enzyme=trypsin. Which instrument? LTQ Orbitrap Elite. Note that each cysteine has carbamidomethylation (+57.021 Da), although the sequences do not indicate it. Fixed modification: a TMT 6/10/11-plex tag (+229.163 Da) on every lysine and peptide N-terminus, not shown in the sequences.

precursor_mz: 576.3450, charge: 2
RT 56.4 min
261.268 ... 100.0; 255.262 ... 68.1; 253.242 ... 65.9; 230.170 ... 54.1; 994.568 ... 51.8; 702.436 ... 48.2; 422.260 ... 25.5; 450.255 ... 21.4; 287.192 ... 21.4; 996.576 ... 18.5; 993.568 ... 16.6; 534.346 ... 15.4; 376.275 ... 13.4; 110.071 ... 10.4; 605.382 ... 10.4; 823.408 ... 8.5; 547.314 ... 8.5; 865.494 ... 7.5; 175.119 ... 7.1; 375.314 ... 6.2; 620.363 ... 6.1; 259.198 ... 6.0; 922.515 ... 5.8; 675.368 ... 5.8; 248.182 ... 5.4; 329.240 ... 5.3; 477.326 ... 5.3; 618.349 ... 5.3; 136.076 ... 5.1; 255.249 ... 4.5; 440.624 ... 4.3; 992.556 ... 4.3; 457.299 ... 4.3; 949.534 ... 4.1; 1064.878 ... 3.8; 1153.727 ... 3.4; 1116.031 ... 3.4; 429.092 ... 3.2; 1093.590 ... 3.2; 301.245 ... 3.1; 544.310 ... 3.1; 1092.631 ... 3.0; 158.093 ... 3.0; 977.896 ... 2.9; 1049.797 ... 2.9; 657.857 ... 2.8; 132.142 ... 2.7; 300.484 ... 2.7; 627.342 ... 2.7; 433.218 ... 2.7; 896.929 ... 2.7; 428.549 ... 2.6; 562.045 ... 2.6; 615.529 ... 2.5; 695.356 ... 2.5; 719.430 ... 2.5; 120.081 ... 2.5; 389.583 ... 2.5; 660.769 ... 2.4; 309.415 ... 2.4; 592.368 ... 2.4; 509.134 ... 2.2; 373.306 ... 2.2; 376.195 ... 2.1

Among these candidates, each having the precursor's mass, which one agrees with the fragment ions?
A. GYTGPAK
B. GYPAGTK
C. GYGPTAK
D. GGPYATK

GYPAGTK, listed as B.

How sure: 0.99
Peaks accounted for: 136.076 Imm-Y, 230.170 cleaved tag, 259.198 a1, 287.192 b1, 376.275 y1, 422.260 a2, 450.255 b2, 477.326 y2, 534.346 y3, 547.314 b3, 605.382 y4, 618.349 b4, 675.368 b5, 702.436 y5, 865.494 y6